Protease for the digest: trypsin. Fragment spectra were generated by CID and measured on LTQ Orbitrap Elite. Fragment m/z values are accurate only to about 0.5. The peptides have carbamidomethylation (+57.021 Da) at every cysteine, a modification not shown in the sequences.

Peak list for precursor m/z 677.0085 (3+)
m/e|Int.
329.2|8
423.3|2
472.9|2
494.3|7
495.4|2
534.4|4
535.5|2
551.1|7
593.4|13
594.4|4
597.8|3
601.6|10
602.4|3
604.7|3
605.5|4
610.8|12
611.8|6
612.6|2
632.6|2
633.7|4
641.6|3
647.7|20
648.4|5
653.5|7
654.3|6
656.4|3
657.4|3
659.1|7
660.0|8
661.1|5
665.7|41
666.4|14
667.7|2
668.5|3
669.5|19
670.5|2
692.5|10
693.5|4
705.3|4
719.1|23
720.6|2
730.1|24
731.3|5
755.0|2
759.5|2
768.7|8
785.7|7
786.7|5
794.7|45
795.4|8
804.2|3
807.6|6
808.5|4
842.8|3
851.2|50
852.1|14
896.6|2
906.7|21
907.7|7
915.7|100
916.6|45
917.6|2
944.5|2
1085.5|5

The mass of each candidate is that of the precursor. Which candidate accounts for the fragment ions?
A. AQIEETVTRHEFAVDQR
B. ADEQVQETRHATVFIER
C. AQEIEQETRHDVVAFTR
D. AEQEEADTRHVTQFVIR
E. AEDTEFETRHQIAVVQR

The answer is AQEIEQETRHDVVAFTR, option C. Matched b and y fragment ions: 4 for A, 2 for B, 21 for C, 5 for D and 3 for E.

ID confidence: 99%
Labelled peaks:
y(3)+ +FTR 423.3
y(4)+ +A 494.3
y(5)+ +V 593.4
y(6)+ +V 692.5
y(7)+ +D 807.6
y(8)+ +H 944.5
y(8)++ 472.9
y(9)++ +R 551.1
y(10)++ +T 601.6
y(11)++ +E 665.7
y(12)++ +Q 730.1
y(13)++ +E 794.7
y(14)++ +I 851.2
y(15)++ +E 915.7
y(15)+++ 610.8
b(3)+ +AQE 329.2
b(9)+ 1085.5
b(11)++ +HD 669.5
b(12)++ +V 719.1
b(13)++ +V 768.7
b(14)++ +A 804.2
y(15)-H2O++ 906.7
y(4)+ 13C 495.4
y(5)+ 13C 594.4
y(6)+ 13C 693.5
y(7)+ 13C 808.5